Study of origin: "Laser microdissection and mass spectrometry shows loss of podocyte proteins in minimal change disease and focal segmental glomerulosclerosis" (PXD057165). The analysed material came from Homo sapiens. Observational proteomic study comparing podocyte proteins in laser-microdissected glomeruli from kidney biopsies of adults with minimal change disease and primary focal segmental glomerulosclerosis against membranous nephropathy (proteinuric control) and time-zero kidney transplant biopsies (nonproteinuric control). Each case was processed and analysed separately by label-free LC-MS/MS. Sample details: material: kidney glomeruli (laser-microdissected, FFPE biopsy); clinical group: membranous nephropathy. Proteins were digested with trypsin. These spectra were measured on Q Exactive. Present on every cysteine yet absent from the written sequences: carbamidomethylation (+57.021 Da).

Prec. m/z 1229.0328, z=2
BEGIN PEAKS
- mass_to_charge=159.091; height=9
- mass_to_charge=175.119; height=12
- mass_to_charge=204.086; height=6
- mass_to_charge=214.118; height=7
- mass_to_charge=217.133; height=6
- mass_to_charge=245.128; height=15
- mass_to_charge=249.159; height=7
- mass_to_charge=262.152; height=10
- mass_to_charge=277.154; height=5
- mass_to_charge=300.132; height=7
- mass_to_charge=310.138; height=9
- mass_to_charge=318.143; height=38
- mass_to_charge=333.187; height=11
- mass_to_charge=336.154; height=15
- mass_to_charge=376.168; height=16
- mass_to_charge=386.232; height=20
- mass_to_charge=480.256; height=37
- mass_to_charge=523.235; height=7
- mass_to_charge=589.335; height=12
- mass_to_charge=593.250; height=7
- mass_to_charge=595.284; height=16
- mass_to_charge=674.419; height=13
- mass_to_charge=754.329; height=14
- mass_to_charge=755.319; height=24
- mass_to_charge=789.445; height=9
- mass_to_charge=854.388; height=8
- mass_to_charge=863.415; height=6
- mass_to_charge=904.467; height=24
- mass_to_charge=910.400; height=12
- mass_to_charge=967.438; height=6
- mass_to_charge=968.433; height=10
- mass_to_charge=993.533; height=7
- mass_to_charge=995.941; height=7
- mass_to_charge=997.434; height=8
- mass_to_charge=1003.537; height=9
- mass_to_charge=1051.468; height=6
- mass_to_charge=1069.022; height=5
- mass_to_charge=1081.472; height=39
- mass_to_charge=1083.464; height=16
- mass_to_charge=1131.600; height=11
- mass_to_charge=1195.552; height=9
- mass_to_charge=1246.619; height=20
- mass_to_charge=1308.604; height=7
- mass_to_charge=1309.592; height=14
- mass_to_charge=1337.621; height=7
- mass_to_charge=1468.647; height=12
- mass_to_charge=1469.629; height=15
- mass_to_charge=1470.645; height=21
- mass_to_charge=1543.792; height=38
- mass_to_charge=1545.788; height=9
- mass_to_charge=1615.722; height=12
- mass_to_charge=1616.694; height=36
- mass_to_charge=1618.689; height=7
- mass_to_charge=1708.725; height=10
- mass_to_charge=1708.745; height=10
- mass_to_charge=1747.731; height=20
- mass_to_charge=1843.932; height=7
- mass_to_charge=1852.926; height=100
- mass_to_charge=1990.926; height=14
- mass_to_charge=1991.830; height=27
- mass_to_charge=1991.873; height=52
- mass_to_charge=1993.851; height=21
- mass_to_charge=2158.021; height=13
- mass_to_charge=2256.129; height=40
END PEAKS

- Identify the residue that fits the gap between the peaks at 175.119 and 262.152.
  It works out to 87.033, which fits serine (S) (residue mass 87.032).

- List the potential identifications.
  FSTMPFMFCNINNVCNFASR
Probability: 99%

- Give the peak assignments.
  y1 175.12 | y2-NH3 245.13 | y2 262.15 | b3-H2O 318.14 | y3 333.19 | b3 336.15 | internal-MPF 376.17 | y4 480.26 | internal-PFMF 523.24 | y6 754.33 | y8 967.44 | y16(2+) 995.94 | y9 1081.47 | y11 1308.60 | y12 1468.65 | y13 1615.72

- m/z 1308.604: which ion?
  At m/z 1308.604: y11, corresponding to the last 11 residues (NINNVCNFASR), charge 1+.

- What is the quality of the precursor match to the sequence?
  Against the calculated m/z of 1229.0340, the error is -1.0 ppm.